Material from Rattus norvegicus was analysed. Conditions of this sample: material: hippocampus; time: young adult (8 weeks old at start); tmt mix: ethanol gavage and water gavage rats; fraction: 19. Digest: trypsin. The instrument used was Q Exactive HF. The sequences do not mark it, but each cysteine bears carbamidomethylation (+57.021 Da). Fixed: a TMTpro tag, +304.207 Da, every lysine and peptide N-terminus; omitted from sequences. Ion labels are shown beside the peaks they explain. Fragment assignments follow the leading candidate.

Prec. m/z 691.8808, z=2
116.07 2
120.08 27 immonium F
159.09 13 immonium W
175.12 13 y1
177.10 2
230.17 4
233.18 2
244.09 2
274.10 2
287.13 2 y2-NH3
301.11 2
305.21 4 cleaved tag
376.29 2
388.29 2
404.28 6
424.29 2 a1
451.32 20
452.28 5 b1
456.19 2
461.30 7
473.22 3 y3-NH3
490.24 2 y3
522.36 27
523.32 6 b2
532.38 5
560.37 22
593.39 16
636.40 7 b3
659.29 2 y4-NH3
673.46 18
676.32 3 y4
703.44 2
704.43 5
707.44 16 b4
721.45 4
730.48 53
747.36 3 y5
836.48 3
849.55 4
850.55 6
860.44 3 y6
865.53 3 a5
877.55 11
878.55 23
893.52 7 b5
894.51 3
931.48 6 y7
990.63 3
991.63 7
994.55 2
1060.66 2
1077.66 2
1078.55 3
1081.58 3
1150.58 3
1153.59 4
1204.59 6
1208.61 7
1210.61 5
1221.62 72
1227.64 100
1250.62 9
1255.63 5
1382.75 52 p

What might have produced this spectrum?
FALAWWER [near certain, 99%]

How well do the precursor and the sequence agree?
A theoretical m/z of 691.8806 puts the error at +0.2 ppm.